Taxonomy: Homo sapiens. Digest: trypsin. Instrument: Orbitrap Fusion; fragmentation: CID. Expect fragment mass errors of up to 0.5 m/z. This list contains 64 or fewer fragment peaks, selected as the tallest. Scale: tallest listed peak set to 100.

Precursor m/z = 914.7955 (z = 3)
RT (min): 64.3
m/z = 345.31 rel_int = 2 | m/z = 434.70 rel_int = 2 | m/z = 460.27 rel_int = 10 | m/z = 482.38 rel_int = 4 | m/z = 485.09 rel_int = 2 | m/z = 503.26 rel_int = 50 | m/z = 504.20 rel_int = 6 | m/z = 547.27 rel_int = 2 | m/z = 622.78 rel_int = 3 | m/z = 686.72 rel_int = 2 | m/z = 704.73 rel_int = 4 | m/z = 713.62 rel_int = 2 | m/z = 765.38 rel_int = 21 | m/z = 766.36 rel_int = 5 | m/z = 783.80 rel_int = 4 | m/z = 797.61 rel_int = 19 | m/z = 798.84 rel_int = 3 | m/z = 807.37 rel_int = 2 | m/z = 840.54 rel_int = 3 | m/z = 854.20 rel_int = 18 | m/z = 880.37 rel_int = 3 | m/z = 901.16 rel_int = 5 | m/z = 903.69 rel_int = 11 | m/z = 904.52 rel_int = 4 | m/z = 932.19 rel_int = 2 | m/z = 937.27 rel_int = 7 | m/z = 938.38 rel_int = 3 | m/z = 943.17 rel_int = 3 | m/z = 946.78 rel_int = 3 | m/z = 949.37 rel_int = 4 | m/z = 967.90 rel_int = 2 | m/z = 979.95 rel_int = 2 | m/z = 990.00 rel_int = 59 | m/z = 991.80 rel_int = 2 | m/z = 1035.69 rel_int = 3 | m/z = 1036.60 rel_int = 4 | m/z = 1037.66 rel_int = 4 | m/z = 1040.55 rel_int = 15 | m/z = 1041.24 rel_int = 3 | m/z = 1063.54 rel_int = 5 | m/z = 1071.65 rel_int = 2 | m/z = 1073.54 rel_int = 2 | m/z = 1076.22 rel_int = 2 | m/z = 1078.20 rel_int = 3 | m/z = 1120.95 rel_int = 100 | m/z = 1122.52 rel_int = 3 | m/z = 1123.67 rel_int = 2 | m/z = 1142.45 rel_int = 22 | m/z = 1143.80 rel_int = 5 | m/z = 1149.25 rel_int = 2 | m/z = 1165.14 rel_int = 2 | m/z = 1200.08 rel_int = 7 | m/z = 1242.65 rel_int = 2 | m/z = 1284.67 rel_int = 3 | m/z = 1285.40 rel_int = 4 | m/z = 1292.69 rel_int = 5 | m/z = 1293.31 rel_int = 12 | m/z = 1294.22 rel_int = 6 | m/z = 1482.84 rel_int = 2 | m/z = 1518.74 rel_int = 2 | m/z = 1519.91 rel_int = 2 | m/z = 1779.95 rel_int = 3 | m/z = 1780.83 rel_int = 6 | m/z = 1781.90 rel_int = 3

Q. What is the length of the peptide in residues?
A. The peptide is 22 residues long.

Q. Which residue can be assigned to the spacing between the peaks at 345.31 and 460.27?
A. The match is aspartate (D): gap 114.96, residue mass 115.03.

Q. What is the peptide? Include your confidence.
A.
* (tmt)-DDSFIRPVTFWIVGDFDSPSGR	near certain

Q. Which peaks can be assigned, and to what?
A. 345.31 [b1], 460.27 [b2], 482.38 [b6^2], 503.26 [y5], 504.20 [y5 M+1], 547.27 [b3], 765.38 [y7], 766.36 [y7 M+1], 797.61 [b11^2], 807.37 [b5], 854.20 [b12^2], 880.37 [y8], 903.69 [b13^2], 937.27 [y9], 938.38 [y9 M+1], 990.00 [b15^2], 1036.60 [y10], 1120.95 [b17^2], 1142.45 [y20^2], 1200.08 [y21^2], 1242.65 [b9-H2O], 1284.67 [b21^2], 1482.84 [y13], 1779.95 [y16]

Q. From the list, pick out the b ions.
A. b1, b2, b3, b5, b6, b11, b12, b13, b15, b17 and b21.

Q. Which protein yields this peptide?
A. UDP-glucose:glycoprotein glucosyltransferase 1 (UGGT1, Q9NYU2), residues 754 to 775.